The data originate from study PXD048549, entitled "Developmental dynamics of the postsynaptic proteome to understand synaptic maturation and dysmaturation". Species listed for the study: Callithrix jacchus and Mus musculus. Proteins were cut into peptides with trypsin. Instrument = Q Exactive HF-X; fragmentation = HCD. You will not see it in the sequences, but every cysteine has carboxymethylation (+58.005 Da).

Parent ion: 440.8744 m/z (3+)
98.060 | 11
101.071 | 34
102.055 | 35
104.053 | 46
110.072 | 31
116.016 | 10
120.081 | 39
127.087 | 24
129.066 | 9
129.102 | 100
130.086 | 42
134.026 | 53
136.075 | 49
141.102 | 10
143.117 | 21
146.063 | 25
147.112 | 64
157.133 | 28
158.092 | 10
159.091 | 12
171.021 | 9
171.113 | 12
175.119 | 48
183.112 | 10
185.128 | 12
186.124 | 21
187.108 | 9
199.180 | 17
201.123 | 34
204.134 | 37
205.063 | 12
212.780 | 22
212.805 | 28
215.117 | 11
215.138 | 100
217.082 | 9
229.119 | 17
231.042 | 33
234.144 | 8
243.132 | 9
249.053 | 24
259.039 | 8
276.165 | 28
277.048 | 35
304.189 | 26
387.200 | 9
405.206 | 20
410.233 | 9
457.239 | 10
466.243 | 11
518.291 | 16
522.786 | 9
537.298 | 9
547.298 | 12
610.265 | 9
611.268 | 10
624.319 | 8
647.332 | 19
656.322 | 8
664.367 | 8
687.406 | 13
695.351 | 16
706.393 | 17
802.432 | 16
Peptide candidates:
1) CDLEDERVVGK - high, 99%
Modifications: only the fixed ones; Formula: C53H89N15O22S; Theoretical neutral mass: 1319.6027 Da; Explained intensity: 34%; Precursor neutral mass: 1319.601 Da
Labelled peaks:
ion	m/z
immonium E	102.055
y1-H2O	129.102
y1-NH3	130.086
a1	134.026
y1	147.112
y2-H2O	186.124
y2-NH3	187.108
y2	204.134
a2	249.053
b2-H2O	259.039
b2	277.048
y10+++	387.200
y8-H2O++	457.239
y8++	466.243
y9++	522.786
y6	687.406
y7	802.432